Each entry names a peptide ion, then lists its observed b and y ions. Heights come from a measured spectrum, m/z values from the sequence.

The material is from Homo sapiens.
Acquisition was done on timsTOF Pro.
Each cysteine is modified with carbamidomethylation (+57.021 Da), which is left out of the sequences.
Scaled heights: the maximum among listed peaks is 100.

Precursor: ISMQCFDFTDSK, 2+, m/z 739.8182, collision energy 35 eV
201.123 100 b2
349.172 66 y3
450.219 97 y4
597.288 57 y5
620.253 60 b5
712.315 34 y6
859.383 82 y7
1019.414 19 y8
1130.464 44 b9
1147.472 49 y9
1365.545 32 y11

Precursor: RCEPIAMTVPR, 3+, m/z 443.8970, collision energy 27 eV
272.172 34 y2
317.139 50 b2
371.240 33 y3
446.182 46 b3
472.288 34 y4
543.234 76 b4
603.328 76 y5
656.318 100 b5
674.365 84 y6
727.356 66 b6
787.449 35 y7
858.396 56 b7

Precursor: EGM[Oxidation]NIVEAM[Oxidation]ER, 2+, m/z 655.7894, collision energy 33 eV
448.150 25 b4
522.234 39 y4
561.234 27 b5
651.277 100 y5
660.302 18 b6
750.345 87 y6
863.429 38 y7
977.472 81 y8

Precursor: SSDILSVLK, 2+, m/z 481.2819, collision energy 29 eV
260.197 65 y2
359.265 49 y3
446.297 42 y4
559.381 59 y5
603.298 44 b6
672.465 100 y6
787.492 50 y7
874.524 33 y8

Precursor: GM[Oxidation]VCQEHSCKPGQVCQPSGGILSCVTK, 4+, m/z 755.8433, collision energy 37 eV
304.133 51 b3
354.191 49 y6++
507.260 46 y4
559.797 62 y11++
594.292 59 y5
703.842 45 y13++
707.376 100 y6
758.310 59 b13++
807.845 20 b14++
858.323 52 b7
887.860 52 b15++
934.503 76 y9
951.889 49 b16++
1021.535 33 y10
1043.932 5 b18++
1118.587 44 y11

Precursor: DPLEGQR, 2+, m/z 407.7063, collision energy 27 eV
326.171 49 b3
360.199 94 y3
489.242 100 y4
602.326 61 y5
699.378 33 y6

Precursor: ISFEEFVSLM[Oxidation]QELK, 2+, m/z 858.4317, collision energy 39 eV
517.298 100 y4
606.277 72 b5
664.333 54 y5
852.414 84 b7
864.450 15 y7
939.446 87 b8
963.518 70 y8
1110.586 44 y9
1239.629 50 y10

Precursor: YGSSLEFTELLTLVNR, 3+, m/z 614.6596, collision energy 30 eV
301.685 100 y5++
388.230 91 y3
501.314 43 y4
508.240 89 b5
529.814 57 y9++
602.362 100 y5
603.348 64 y10++
715.446 56 y6
828.530 46 y7
957.573 43 y8
1014.441 56 b9
1127.526 59 b10

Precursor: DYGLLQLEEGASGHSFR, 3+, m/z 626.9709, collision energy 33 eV
279.098 75 b2
322.187 90 y2
336.119 94 b3
409.219 40 y3
538.741 100 y10++
562.287 42 b5
595.283 66 y11++
603.300 49 y5
659.313 62 y12++
690.332 86 y6
715.855 60 y13++
761.369 56 y7
803.430 60 b7
818.390 47 y8
947.433 42 y9
1076.476 48 y10
1189.560 60 y11
1189.573 30 b11

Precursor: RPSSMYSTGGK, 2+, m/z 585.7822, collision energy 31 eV
362.203 66 y4
428.225 87 b4
559.266 53 b5
612.299 66 y6
722.329 65 b6
809.361 91 b7
967.430 64 b9
1014.456 100 y10

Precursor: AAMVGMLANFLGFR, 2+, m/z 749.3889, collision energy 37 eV
274.122 77 b3
322.187 45 y2
373.190 40 b4
379.209 32 y3
492.293 60 y4
561.252 60 b6
639.361 77 y5
753.404 90 y6
824.441 55 y7
937.525 64 y8
1006.485 62 b10
1068.566 45 y9
1125.587 100 y10
1224.656 16 y11

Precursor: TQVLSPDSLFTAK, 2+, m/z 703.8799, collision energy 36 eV
230.114 98 b2
319.198 46 y3
329.182 31 b3
442.266 33 b4
466.266 34 y4
666.382 24 y6
878.462 74 y8
965.494 30 y9
1078.578 100 y10
1177.646 31 y11

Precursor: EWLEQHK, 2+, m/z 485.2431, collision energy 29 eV
284.172 51 y2
316.129 45 b2
412.230 75 y3
541.273 100 y4
558.256 64 b4
654.357 46 y5
686.314 27 b5
823.373 50 b6
840.436 26 y6